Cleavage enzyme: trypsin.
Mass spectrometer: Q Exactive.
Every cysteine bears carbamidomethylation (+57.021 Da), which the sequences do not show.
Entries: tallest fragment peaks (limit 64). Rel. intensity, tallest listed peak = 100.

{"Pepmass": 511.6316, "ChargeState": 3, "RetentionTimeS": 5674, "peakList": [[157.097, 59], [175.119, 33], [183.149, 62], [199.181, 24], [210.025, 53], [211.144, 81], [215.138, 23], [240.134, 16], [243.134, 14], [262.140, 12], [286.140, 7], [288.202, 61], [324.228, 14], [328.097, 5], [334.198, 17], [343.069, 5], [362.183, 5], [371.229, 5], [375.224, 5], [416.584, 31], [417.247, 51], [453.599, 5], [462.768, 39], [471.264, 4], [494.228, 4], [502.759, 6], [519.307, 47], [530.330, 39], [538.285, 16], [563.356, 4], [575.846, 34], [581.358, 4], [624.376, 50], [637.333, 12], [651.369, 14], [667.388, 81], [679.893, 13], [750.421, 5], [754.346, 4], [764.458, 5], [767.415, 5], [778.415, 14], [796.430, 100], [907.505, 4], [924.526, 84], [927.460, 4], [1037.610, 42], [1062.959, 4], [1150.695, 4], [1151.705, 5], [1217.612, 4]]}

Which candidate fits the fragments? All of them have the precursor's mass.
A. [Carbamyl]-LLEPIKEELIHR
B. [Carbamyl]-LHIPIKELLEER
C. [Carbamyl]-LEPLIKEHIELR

Choice C, [Carbamyl]-LEPLIKEHIELR. Matches among the b and y ions: 10 for A, 3 for B and 17 for C.

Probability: 0.85
Annotated peaks:
b1: 157.097
y1: 175.119
int(PL-CO): 183.149
int(PL): 211.144
int(IE-CO): 215.138
int(IE): 243.134
b2: 286.140
y2: 288.202
int(PLI): 324.228
y5^2+: 334.198
int(IKE): 371.229
y10^3+: 416.584
y3: 417.247
y7^2+: 462.768
y8^2+: 519.307
y4: 530.330
y9^2+: 575.846
y10^2+: 624.376
y5: 667.388
b11^2+: 679.893
y6-H2O: 778.415
y6: 796.430
y7-NH3: 907.505
y7: 924.526
y8: 1037.610
y9: 1150.695
y9 isotope: 1151.705